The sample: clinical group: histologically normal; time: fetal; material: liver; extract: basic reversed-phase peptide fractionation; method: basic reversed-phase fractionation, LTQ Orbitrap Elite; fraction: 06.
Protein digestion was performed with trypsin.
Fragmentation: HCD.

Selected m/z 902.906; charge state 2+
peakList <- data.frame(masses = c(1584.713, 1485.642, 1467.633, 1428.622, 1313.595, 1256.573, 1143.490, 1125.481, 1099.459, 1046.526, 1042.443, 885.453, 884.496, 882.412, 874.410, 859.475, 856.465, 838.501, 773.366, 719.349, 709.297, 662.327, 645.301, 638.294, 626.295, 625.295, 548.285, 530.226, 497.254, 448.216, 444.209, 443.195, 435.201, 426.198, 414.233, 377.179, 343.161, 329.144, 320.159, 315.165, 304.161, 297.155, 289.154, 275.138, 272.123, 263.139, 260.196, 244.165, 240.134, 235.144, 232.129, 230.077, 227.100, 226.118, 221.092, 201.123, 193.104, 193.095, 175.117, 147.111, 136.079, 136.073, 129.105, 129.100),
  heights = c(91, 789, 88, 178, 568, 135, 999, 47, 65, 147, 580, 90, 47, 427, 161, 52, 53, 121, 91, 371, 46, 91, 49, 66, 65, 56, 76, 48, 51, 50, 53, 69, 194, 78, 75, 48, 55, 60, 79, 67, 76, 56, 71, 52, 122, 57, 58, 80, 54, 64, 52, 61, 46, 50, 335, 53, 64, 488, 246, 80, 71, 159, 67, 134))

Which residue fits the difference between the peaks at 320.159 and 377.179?
The two peaks differ by 57.020; this matches glycine (G), residue mass 57.021.

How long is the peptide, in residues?
A total of 16 residues.

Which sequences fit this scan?
GYVGDGLTC[+57.0215]YGNIMER [very strong]

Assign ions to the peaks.
136.07 -> imm(Y), 175.12 -> y1, 193.10 -> a2, 221.09 -> b2, 230.08 -> int. GDG, 235.14 -> int. YV-CO, 263.14 -> int. YV, 272.12 -> int. VGD, 304.16 -> y2, 320.16 -> b3, 329.14 -> int. VGDG, 343.16 -> int. GDGL, 377.18 -> b4, 435.20 -> y3, 448.22 -> int. YGNI, 548.29 -> y4, 645.30 -> y5-NH3, 719.35 -> y6, 882.41 -> y7, 1042.44 -> y8, 1256.57 -> y10, 1313.60 -> y11, 1428.62 -> y12, 1467.63 -> y13-H2O, 1485.64 -> y13, 1584.71 -> y14

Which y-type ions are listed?
y1, y2, y3, y4, y6, y7, y8, y10, y11, y12, y13 and y14.

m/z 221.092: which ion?
Peak at m/z 221.092, assigned b2: the first 2 residues (GY), charge 1+.

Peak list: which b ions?
b2, b3 and b4.